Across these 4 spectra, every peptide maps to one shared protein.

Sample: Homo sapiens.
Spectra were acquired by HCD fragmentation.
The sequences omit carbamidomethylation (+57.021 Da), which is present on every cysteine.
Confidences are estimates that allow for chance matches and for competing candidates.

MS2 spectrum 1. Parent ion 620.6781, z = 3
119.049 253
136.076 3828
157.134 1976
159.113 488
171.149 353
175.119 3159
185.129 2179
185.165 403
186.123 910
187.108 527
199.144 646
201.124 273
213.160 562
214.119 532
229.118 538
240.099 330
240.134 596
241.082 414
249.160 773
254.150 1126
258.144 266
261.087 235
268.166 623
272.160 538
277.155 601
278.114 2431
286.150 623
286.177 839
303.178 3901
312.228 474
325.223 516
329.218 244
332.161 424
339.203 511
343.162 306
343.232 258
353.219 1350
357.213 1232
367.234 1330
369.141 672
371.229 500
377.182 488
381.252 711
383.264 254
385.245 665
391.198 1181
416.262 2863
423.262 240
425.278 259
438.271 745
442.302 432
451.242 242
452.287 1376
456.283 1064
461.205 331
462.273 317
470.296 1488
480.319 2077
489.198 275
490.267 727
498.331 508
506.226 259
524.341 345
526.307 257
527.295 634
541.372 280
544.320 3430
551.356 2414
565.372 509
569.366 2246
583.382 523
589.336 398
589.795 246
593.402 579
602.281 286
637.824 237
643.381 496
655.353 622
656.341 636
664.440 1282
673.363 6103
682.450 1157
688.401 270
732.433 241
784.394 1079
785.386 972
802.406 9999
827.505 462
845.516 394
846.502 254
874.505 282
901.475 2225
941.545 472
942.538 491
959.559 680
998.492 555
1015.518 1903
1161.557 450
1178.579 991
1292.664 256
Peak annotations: 175.119 y1 +R, 303.178 y2 +Q, 416.262 y3 +L, 544.320 y4 +Q, 673.363 y5 +E, 802.406 y6 +E, 901.475 y7 +V, 451.242 y7²⁺, 1015.518 y8 +N, 1178.579 y9 +Y, 589.795 y9²⁺, 185.129 b2 +IA, 272.160 b3 +S, 371.229 b4 +V, 470.296 b5 +V, 569.366 b6 +V, 682.450 b7 +L, 845.516 b8 +Y, 959.559 b9 +N, 286.150 y2-NH3, 526.307 y4-H2O, 527.295 y4-NH3, 655.353 y5-H2O, 656.341 y5-NH3, 784.394 y6-H2O, 785.386 y6-NH3, 998.492 y8-NH3, 1161.557 y9-NH3, 637.824 y10-NH3²⁺, 254.150 b3-H2O, 353.219 b4-H2O, 452.287 b5-H2O, 551.356 b6-H2O, 664.440 b7-H2O, 827.505 b8-H2O, 941.545 b9-H2O, 942.538 b9-NH3, 157.134 a2, 343.232 a4, 442.302 a5, 541.372 a6, 159.113 internal SV-CO, 171.149 internal VV-CO, 185.165 internal VL-CO, 186.123 internal NV-CO, 187.108 internal SV, 199.144 internal VV, 201.124 internal VE-CO, 213.160 internal VL, 214.119 internal NV, 229.118 internal VE, 240.134 internal ASV-H2O, 249.160 internal LY-CO, 258.144 internal ASV, 268.166 internal SVV-H2O, 277.155 internal LY, 278.114 internal YN, 286.177 internal SVV, 312.228 internal VVL, 343.162 internal NVE, 357.213 internal ASVV, 377.182 internal YNV, 385.245 internal SVVV, 391.198 internal LYN, 490.267 internal VLYN, 506.226 internal YNVE, 136.076 immonium Y
Candidates, best first:
* IASVVVLYNVEEQLQR (99%)

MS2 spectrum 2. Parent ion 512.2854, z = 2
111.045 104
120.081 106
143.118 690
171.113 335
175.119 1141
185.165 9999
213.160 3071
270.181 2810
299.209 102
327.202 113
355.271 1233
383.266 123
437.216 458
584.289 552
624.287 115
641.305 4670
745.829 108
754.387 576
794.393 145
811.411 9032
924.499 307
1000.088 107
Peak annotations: 175.119 y1 +R, 437.216 y3 +FD, 584.289 y4 +F, 641.305 y5 +G, 754.387 y6 +I, 811.411 y7 +G, 924.499 y8 +I, 213.160 b2 +VI, 270.181 b3 +G, 383.266 b4 +I, 185.165 a2, 355.271 a4, 143.118 internal IG-CO, 171.113 internal IG, 120.081 immonium F
Candidates, best first:
* VIGIGFFDR (99%)

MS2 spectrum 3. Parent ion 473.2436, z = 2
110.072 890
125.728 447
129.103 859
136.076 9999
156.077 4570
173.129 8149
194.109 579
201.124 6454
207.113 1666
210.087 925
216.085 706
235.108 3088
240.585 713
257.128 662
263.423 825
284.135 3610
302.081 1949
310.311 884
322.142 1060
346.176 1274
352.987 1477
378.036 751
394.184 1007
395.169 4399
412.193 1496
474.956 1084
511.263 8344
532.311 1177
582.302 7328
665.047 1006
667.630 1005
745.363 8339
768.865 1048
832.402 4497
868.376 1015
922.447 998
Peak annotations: 156.077 y1 +H, 284.135 y3 +GA, 412.193 y4 +Q, 511.263 y5 +V, 582.302 y6 +A, 745.363 y7 +Y, 832.402 y8 +S, 201.124 b2 +IS, 394.184 y4-H2O, 395.169 y4-NH3, 346.176 b3-H2O, 173.129 a2, 207.113 internal YA-CO, 235.108 internal YA, 322.142 internal SYA, 110.072 immonium H, 136.076 immonium Y
Candidates, best first:
* ISYAVQGAH (99%)

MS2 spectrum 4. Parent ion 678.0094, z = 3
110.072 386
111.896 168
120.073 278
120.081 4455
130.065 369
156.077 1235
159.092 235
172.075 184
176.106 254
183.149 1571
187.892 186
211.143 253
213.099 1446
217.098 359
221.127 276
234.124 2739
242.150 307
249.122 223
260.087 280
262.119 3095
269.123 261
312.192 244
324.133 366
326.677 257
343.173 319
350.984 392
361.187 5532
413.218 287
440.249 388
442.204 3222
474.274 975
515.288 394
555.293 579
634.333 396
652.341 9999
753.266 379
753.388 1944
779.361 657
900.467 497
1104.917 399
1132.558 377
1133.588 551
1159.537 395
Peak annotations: 156.077 y1 +H, 213.099 y2 +G, 442.204 y4 +TQ, 555.293 y5 +I, 652.341 y6 +P, 326.677 y6²⁺, 753.388 y7 +T, 900.467 y8 +F, 1159.537 y11 +SGD, 262.119 b2 +NF, 361.187 b3 +V, 474.274 b4 +L, 1132.558 b11, 324.133 y3-NH3, 634.333 y6-H2O, 343.173 b3-H2O, 234.124 a2, 183.149 internal PI-CO, 211.143 internal PI, 221.127 internal FT-CO, 242.150 internal LQ, 249.122 internal FT, 260.087 internal SGD, 312.192 internal TPI, 440.249 internal PITQ, 110.072 immonium H, 120.081 immonium F
Candidates, best first:
* NFVLQGTLSGDFTPITQGH (99%)

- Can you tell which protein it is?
  Echinoderm microtubule-associated protein-like 1 (EML1, O00423).

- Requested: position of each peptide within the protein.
  IASVVVLYNVEEQLQR (250-265), VIGIGFFDR (318-326), ISYAVQGAH (451-459), NFVLQGTLSGDFTPITQGH (524-542).

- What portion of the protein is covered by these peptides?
  7% (53 of 815 residues).